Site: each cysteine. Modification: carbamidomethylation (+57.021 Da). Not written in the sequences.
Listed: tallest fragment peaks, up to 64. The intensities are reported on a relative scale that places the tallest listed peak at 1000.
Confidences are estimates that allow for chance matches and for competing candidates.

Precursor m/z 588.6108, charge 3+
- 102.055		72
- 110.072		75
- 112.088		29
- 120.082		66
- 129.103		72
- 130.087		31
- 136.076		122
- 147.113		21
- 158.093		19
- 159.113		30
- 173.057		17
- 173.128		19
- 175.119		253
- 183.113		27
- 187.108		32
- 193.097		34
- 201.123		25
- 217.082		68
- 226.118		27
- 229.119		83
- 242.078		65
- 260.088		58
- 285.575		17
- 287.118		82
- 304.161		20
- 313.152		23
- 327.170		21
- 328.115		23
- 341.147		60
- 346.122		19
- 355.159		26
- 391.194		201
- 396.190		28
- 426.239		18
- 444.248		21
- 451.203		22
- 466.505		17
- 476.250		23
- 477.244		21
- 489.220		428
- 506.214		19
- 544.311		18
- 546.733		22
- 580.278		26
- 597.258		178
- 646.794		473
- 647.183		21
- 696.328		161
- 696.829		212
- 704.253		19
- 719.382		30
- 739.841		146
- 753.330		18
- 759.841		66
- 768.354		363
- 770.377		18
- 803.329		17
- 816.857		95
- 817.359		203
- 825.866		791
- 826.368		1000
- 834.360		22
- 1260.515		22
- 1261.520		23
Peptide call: LN[Deamidated]GSVVTDGEREDSER
Confidence: firm, 99%
Mods: deamidation on N2 | Calculated monoisotopic mass: 1762.7970 Da | Precursor mass error: +7.7 ppm | Matched intensity: 82% | Bonds covered: 12 of 15 | Source protein: Tubulin-specific chaperone cofactor E-like protein (TBCEL, Q5QJ74) | Protein positions: 287-302 | Species: Homo sapiens
Ions assigned: 175.119 y1, 304.161 y2, 391.194 y3, 396.190 y6++, 489.220 y8++, 546.733 y9++, 597.258 y10++, 646.794 y11++, 696.328 y12++, 739.841 y13++, 768.354 y14++, 825.866 y15++, 229.119 b2, 158.093 y1-NH3, 759.841 y14-NH3++, 816.857 y15-H2O++, 817.359 y15-NH3++, 355.159 b4-H2O, 201.123 a2, 159.113 internal SV-CO, 173.057 internal N[Deamidated]G, 187.108 internal SV, 217.082 internal TD, 242.078 internal N[Deamidated]GS-H2O, 260.088 internal N[Deamidated]GS, 102.055 Imm-E, 112.088 Imm-R-NH3, 696.829 y12++ M+1, 826.368 y15++ M+1

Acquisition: Sample organism: Homo sapiens. The sample: method: Q Exactive, LC-MS/MS. Cleavage enzyme: trypsin. Ion dissociation was performed by HCD.